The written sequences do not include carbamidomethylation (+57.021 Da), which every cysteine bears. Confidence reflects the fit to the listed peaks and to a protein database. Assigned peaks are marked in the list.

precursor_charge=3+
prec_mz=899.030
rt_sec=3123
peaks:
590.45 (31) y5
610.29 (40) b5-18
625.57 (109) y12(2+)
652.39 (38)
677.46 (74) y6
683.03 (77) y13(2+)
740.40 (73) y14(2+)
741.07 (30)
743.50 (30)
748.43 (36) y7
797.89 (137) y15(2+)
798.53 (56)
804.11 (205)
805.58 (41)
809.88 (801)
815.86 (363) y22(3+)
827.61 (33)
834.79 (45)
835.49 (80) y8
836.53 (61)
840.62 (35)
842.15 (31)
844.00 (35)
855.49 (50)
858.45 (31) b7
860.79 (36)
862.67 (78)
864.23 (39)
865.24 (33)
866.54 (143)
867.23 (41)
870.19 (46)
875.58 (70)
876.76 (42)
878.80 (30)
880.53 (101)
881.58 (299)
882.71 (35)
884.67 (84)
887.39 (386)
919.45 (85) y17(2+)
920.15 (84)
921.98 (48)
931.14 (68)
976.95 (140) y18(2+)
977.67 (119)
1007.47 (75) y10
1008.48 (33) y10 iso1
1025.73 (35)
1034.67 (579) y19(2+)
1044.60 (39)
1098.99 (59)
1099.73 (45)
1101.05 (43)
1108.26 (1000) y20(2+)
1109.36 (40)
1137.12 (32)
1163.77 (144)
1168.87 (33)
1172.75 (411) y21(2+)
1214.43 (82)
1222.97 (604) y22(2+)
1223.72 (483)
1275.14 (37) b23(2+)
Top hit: SYTEFDDNEDDDNKGDSASETVNK
Confidence: 99%
Runners-up: none
Theoretical neutral mass: 2694.0689 Da
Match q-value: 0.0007
Protein: Protein ZDS1 (ZDS1, P50111)
Protein positions: 240-263
Neutral mass: 2694.068 Da
Residues whose order the peaks leave open: S1-Y2, N8-E9, N13-K14, G15-D16, E20-N23

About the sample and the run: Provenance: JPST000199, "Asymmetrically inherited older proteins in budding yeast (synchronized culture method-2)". Biological source: Saccharomyces cerevisiae. Conditions of this sample: run type: fraction series; material: daughter cells; time: one synchronized cell cycle from virgin G1 cells; fraction: 1. Digestion enzyme: trypsin. The experiment used LTQ Orbitrap as its mass spectrometer. Expect fragment mass errors of up to 0.5 m/z.